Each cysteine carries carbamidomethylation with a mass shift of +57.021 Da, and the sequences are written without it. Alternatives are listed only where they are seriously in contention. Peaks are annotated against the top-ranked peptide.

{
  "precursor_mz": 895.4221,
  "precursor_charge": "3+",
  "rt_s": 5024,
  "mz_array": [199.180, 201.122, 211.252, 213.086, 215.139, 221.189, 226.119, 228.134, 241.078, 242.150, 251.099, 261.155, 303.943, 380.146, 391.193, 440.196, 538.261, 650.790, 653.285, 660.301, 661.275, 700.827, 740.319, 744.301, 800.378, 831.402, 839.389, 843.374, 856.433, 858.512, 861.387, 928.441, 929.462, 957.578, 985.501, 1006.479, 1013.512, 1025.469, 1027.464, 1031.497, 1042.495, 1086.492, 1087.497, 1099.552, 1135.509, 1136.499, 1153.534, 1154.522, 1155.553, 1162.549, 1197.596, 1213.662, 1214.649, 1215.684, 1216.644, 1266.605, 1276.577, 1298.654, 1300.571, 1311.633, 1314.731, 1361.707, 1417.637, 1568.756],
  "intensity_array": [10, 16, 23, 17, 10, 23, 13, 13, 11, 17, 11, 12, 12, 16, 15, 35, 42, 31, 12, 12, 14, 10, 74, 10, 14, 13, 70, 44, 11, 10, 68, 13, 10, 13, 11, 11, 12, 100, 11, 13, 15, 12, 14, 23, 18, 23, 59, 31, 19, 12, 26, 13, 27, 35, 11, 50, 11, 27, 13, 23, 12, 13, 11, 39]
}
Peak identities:
391.193	y3
538.261	y4
653.285	y5
740.319	y6
839.389	y7
1025.469	y8
1153.534	y9
1266.605	y10
661.275	b5
861.387	b7
1086.492	b10
1417.637	b13
1135.509	y9-H2O
1136.499	y9-NH3
744.301	b6-H2O
843.374	b7-H2O
1300.571	b12-H2O
650.790	b12-H2O^2+
201.122	internal TV
226.119	internal PAG
242.150	internal IQ
1087.497	b10 isotope
Ranked matches:
1) SWSHYTVPAGMTVIQWVSDFSER via the M+1 peak (prob. 90%)
Mods: none; Molecular formula: C122H175N31O36S; Calculated mass: 2682.2537 Da; Share of listed intensity explained: 51%; Backbone bonds with an ion: 11 of 22; Source protein: Cytoplasmic dynein 1 heavy chain 1 (Dync1h1, Q9JHU4)

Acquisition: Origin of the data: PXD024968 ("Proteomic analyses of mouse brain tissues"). In terms of species, the sample is from Mus musculus. Protein cleavage by trypsin. Instrument: Q Exactive HF (fragmentation by HCD).